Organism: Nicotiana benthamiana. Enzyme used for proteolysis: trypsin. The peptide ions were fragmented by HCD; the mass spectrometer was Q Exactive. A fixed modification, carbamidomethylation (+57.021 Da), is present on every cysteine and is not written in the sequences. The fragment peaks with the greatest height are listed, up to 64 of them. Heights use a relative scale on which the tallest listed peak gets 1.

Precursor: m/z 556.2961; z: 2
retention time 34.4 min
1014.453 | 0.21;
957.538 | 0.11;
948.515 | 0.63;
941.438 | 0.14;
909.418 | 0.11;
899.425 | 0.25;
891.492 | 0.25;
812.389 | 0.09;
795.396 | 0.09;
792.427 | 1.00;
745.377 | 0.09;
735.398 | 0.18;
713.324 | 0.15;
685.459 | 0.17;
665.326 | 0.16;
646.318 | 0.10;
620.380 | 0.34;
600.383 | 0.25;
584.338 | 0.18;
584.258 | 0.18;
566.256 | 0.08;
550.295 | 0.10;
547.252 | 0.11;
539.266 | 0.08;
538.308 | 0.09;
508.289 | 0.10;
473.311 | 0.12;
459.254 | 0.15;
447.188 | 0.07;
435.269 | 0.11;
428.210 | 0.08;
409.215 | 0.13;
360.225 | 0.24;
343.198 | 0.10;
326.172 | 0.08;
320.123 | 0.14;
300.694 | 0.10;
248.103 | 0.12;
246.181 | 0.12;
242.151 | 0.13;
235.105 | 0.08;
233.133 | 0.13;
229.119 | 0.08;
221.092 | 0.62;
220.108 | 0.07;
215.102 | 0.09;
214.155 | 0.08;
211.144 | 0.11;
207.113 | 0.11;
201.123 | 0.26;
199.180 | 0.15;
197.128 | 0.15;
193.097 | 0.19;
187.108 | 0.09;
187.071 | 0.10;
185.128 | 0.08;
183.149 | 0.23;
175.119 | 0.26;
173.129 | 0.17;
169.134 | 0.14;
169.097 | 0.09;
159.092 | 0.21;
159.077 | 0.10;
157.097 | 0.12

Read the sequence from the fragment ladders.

The uncharged mass of the precursor at m/z 556.2961 (2+) is 1110.578 Da.

y series, read from the C-terminus, beginning at water plus a proton (19.018):
y2 246.181: +227.163 = a gap that may be K + V (this step gives no order)
y3 360.225: +114.044 = N
y4 473.311: +113.086 = L/I
y5 620.380: +147.069 = F
y6 735.398: +115.018 = D
y7 792.427: +57.029 = G
y8 891.492: +99.065 = V
y9 948.515: +57.023 = G
Gap from the last y ion to MH+: 163.07 = Y

These steps get as far as YGVGDFLN[227.163 Da], leaving the gaps open. L stands for leucine or isoleucine, which have the same mass.

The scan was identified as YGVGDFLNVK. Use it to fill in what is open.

VK accounts for the 227.163 gap (calc. 227.163).
Total: 1110.571 Da calculated, 1110.578 Da from the precursor.

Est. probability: 0.90
Peak assignments: y2 at 246.181; y3 at 360.225; y4 at 473.311; y5 at 620.380; y6 at 735.398; y7 at 792.427; y8 at 891.492; y9 at 948.515; b2 at 221.092; y3-NH3 at 343.198; a2 at 193.097; internal GDF at 320.123